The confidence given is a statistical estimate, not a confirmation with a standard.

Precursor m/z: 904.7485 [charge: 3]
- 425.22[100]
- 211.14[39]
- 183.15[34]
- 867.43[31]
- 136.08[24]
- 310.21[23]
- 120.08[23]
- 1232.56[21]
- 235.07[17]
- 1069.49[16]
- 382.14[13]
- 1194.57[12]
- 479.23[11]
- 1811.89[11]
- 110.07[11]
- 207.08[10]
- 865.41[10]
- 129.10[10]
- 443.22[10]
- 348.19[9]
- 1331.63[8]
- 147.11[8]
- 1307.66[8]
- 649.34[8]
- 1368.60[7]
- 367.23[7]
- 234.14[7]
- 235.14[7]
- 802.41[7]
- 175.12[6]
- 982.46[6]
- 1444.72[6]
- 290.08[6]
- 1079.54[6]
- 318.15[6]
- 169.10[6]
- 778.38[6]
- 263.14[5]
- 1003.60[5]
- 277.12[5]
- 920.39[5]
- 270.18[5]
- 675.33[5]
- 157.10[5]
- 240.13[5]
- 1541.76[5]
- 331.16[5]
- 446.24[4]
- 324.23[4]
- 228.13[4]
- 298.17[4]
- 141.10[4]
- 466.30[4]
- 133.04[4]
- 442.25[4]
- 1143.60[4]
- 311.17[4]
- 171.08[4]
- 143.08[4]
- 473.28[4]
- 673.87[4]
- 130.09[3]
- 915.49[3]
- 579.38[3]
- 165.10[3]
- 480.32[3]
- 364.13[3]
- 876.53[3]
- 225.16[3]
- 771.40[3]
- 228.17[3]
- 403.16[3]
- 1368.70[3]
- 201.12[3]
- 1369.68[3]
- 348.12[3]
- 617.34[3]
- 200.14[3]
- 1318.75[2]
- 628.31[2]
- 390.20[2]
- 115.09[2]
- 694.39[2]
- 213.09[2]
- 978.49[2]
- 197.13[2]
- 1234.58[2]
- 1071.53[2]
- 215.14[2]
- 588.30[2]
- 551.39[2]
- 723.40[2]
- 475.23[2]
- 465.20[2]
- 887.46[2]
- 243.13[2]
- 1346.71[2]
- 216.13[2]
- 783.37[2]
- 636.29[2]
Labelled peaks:
| m/z | ion |
|---|---|
| 147.11 | y1 |
| 234.14 | y2 |
| 348.19 | y3 |
| 479.23 | y4 |
| 649.34 | y6 |
| 778.38 | y7 |
| 865.41 | y8 |
| 978.49 | y9 |
| 1079.54 | y10 |
| 1194.57 | y11 |
| 1307.66 | y12 |
| 1444.72 | y13 |
| 235.07 | b2 |
| 382.14 | b3 |
| 129.10 | y1-H2O |
| 130.09 | y1-NH3 |
| 216.13 | y2-H2O |
| 331.16 | y3-NH3 |
| 171.08 | b2-CH4SO |
| 318.15 | b3-CH4SO |
| 364.13 | b3-H2O |
| 207.08 | a2 |
| 110.07 | H immonium |
| 120.08 | F immonium |
| 133.04 | C(cam) immonium |
Best candidate: M(+15.99)SFC(+57.02)ELNIEQHIDTISEGIMNSK
Est. probability: 99%
Modifications: oxidation on M1 and carbamidomethylation on C4
Precursor error: -0.2 ppm
Intensity explained: 27%
Bond coverage: 14 of 22
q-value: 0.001

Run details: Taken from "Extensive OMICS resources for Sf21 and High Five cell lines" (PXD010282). Species listed for the study: Spodoptera frugiperda and Trichoplusia ni. Sample conditions: strain: Sf21; material: cells; extract: tryptic peptides, high pH reversed-phase prefractionated; method: MaxQuant Andromeda peak list, HCD FTMS. Enzyme: trypsin. Fragment peaks have been charge-reduced to 1+ wherever their charge could be determined.